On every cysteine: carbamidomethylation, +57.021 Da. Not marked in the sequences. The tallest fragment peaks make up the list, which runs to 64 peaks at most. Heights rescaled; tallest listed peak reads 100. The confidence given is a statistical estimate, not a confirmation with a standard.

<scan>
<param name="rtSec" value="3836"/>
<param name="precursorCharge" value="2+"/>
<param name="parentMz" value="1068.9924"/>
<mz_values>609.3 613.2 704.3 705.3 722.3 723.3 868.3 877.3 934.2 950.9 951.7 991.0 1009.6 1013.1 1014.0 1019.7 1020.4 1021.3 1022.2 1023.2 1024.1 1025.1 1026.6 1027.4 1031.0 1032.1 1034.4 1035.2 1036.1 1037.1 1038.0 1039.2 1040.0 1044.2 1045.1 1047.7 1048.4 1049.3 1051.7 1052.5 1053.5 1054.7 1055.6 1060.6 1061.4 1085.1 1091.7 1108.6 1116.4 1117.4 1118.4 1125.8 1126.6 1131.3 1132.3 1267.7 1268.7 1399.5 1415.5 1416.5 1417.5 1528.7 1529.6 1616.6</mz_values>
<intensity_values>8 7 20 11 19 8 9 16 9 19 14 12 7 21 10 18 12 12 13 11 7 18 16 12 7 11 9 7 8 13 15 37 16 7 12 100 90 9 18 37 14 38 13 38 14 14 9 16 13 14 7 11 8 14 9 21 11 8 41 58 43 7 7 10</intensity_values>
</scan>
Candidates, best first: {"(+43.01)-NLNHSLPSDFTFQNMNSK": "30%"}
Observed mass: 2135.970 Da
Ions assigned:
- 868.3: y7
- 1116.4: y9
- 1415.5: y12
- 1528.7: y13
- 934.2: y16++
- 609.3: b5
- 722.3: b6
- 1416.5: b12
- 1399.5: b12-NH3
- 704.3: b6-H2O or y6-NH3
- 723.3: b6 13C
- 1417.5: b12 13C
- 1529.6: y13 13C

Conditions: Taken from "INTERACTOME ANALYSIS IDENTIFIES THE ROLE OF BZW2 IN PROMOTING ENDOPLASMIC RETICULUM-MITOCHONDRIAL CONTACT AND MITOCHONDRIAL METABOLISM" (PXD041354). The biological material was derived from Homo sapiens. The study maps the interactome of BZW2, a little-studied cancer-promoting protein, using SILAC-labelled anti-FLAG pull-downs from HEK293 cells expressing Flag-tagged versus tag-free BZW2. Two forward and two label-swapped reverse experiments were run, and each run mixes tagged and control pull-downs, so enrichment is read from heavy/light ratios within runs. The sample: strain: HEK293; material: cells; genotype: stable BZW2 expression; extract: anti-FLAG immunoprecipitation. Cleaved with trypsin. Measured on Orbitrap Fusion (CID). Fragment m/z values are accurate only to about 0.5.